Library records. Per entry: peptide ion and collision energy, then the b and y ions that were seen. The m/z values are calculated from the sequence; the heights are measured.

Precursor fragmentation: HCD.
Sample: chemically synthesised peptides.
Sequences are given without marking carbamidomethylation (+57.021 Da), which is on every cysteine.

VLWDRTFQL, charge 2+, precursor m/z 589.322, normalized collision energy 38
<peaks>
(132.102) 7.0 y1
(213.160) 13.0 b2
(260.160) 3.0 y2
(390.206) 2.0 y6^2
(664.378) 18.0 y5
(670.367) 4.0 b5
(771.415) 4.0 b6
(779.405) 24.0 y6
(918.483) 6.0 b7
(965.484) 100.0 y7
(1046.542) 3.0 b8
(1078.568) 15.0 y8
</peaks>

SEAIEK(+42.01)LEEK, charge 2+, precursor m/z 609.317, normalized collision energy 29
<peaks>
(147.113) 10.0 y1
(217.082) 93.0 b2
(276.155) 13.0 y2
(288.119) 81.0 b3
(401.203) 8.0 b4
(405.198) 16.0 y3
(409.219) 3.0 y6^2
(465.761) 8.0 y7^2
(501.279) 5.0 y8^2
(518.282) 20.0 y4
(530.246) 2.0 b5
(688.388) 34.0 y5
(700.351) 3.0 b6
(813.435) 2.0 b7
(817.430) 100.0 y6
(930.514) 49.0 y7
(942.478) 1.0 b8
(1001.551) 83.0 y8
</peaks>

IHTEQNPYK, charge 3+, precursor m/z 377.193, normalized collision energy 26
<peaks>
(147.113) 22.0 y1
(204.118) 51.0 y3^2
(241.124) 2.0 b4^2
(251.150) 50.0 b2
(305.153) 5.0 b5^2
(310.176) 38.0 y2
(352.198) 17.0 b3
(362.175) 3.0 b6^2
(407.229) 100.0 y3
(481.241) 21.0 b4
(521.272) 10.0 y4
(609.299) 23.0 b5
(723.342) 4.0 b6
</peaks>

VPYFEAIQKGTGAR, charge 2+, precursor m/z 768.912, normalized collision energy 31
<peaks>
(175.119) 3.0 y1
(197.128) 17.0 b2
(303.178) 2.0 y3
(360.192) 10.0 b3
(404.225) 2.0 y4
(451.264) 2.0 y9^2
(461.247) 18.0 y5
(507.260) 5.0 b4
(515.786) 3.0 y10^2
(589.320) 28.0 y11^2
(636.303) 6.0 b5
(670.852) 16.0 y12^2
(707.340) 7.0 b6
(717.400) 24.0 y7
(719.378) 100.0 y13^2
(820.424) 3.0 b7
(830.484) 20.0 y8
(901.521) 29.0 y9
(948.483) 2.0 b8
(1030.564) 29.0 y10
(1177.632) 25.0 y11
(1340.696) 25.0 y12
(1437.749) 3.0 y13
</peaks>

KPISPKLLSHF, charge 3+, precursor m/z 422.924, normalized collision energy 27
<peaks>
(166.086) 17.0 y1
(226.155) 9.0 b2
(303.145) 13.0 y2
(308.676) 4.0 y5^2
(326.213) 2.0 b6^2
(339.239) 5.0 b3
(382.755) 2.0 b7^2
(390.177) 16.0 y3
(421.250) 8.0 y7^2
(426.271) 11.0 b4
(464.766) 18.0 y8^2
(482.813) 2.0 b9^2
(503.261) 22.0 y4
(521.308) 7.0 y9^2
(523.324) 6.0 b5
(551.343) 8.0 b10^2
(569.835) 100.0 y10^2
(616.345) 23.0 y5
(651.419) 8.0 b6
(744.440) 3.0 y6
(841.493) 14.0 y7
(928.525) 21.0 y8
(1041.609) 3.0 y9
</peaks>

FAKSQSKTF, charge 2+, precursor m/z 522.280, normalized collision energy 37
<peaks>
(166.086) 85.0 y1
(219.113) 46.0 b2
(267.134) 100.0 y2
(347.208) 17.0 b3
(389.216) 9.0 b7^2
(395.229) 28.0 y3
(413.227) 71.0 y7^2
(434.240) 26.0 b4
(439.740) 35.0 b8^2
(448.745) 33.0 y8^2
(482.261) 27.0 y4
(562.298) 24.0 b5
(610.320) 16.0 y5
(649.330) 35.0 b6
(697.352) 85.0 y6
(777.425) 32.0 b7
(825.446) 54.0 y7
(878.473) 8.0 b8
(896.484) 27.0 y8
</peaks>

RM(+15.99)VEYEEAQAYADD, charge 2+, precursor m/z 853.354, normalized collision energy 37
<peaks>
(134.045) 13.0 y1
(249.072) 47.0 y2
(304.144) 3.0 b2
(320.109) 14.0 y3
(403.212) 6.0 b3
(477.205) 44.0 b7^2
(483.172) 4.0 y4
(512.724) 24.0 b8^2
(532.255) 36.0 b4
(576.753) 3.0 b9^2
(612.272) 16.0 b10^2
(695.318) 45.0 b5
(824.361) 69.0 b6
(953.403) 100.0 b7
(1024.440) 48.0 b8
(1152.499) 21.0 b9
(1223.536) 25.0 b10
(1386.599) 2.0 b11
</peaks>

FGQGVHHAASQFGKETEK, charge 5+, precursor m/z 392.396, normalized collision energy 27
<peaks>
(147.113) 67.0 y1
(205.097) 21.0 b2
(255.126) 4.0 b7^3
(276.155) 7.0 y2
(278.805) 6.0 b8^3
(280.148) 7.0 y7^3
(302.484) 5.0 b9^3
(317.674) 13.0 y5^2
(331.495) 8.0 b10^3
(333.156) 7.0 b3
(346.185) 56.0 y6^2
(374.181) 4.0 b11^3
(377.203) 30.0 y3
(382.185) 51.0 b7^2
(390.177) 7.0 b4
(417.704) 48.0 b8^2
(419.719) 98.0 y7^2
(444.890) 16.0 y12^3
(453.222) 43.0 b9^2
(484.909) 5.0 b14^3
(490.576) 48.0 y13^3
(496.738) 31.0 b10^2
(506.246) 52.0 y4
(527.264) 36.0 y9^2
(542.606) 100.0 y15^3
(560.768) 14.0 b11^2
(562.783) 18.0 y10^2
(598.301) 35.0 y11^2
(626.305) 13.0 b6
(634.341) 21.0 y5
(666.831) 21.0 y12^2
(691.362) 73.0 y6
(838.430) 31.0 y7
</peaks>

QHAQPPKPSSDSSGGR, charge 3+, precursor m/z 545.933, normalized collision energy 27
<peaks>
(266.125) 4.7 b2
(337.162) 7.0 b3
(425.188) 23.3 y9^2
(463.226) 4.7 y5
(465.220) 4.7 b4
(537.762) 4.7 y11^2
(578.253) 2.3 y6
(586.289) 100.0 y12^2
(587.286) 9.3 b11^2
(650.318) 2.3 y13^2
(665.285) 4.7 y7
(685.837) 23.3 y14^2
(752.317) 4.7 y8
(849.370) 18.6 y9
</peaks>

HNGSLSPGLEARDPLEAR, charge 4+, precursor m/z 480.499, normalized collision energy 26
<peaks>
(175.119) 2.0 y1
(246.156) 11.0 y2
(252.109) 6.0 b2
(298.643) 8.0 b6^2
(309.131) 2.0 b3
(375.199) 3.0 y3
(375.680) 1.0 b8^2
(396.163) 11.0 b4
(441.905) 100.0 y12^3
(464.254) 16.0 y8^2
(470.916) 5.0 y13^3
(509.247) 33.0 b5
(528.775) 22.0 y9^2
(585.336) 29.0 y5
(596.279) 26.0 b6
(613.828) 54.0 y11^2
(662.354) 95.0 y12^2
(705.870) 7.0 y13^2
(750.353) 5.0 b8
</peaks>

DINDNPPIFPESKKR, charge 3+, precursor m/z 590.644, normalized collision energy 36
<peaks>
(175.119) 12.0 y1
(229.118) 17.0 b2
(259.674) 2.0 y4^2
(303.214) 3.0 y2
(343.161) 4.0 b3
(372.722) 15.0 y6^2
(431.309) 2.0 y3
(446.256) 13.0 y7^2
(458.188) 3.0 b4
(502.798) 3.0 y8^2
(518.341) 12.0 y4
(551.324) 29.0 y9^2
(572.231) 2.0 b5
(599.851) 100.0 y10^2
(647.383) 6.0 y5
(656.872) 2.0 y11^2
(714.386) 1.0 y12^2
(744.436) 59.0 y6
(771.407) 2.0 y13^2
(891.505) 31.0 y7
(1004.589) 10.0 y8
(1101.641) 36.0 y9
(1198.694) 9.0 y10
</peaks>

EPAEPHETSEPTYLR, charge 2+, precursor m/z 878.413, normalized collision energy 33
<peaks>
(175.119) 17.0 y1
(227.103) 6.0 b2
(288.203) 4.0 y2
(298.140) 13.0 b3
(427.182) 9.0 b4
(451.266) 4.0 y3
(616.799) 55.0 y10^2
(649.367) 65.0 y5
(653.283) 1.0 b12^2
(661.294) 4.0 b6
(665.325) 100.0 y11^2
(729.847) 4.0 y12^2
(765.365) 4.0 y13^2
(778.409) 11.0 y6
(790.337) 3.0 b7
(813.892) 19.0 y14^2
(865.441) 31.0 y7
(966.489) 74.0 y8
(1095.532) 77.0 y9
(1107.459) 1.0 b10
(1232.591) 21.0 y10
(1329.643) 82.0 y11
(1458.686) 4.0 y12
(1529.723) 5.0 y13
</peaks>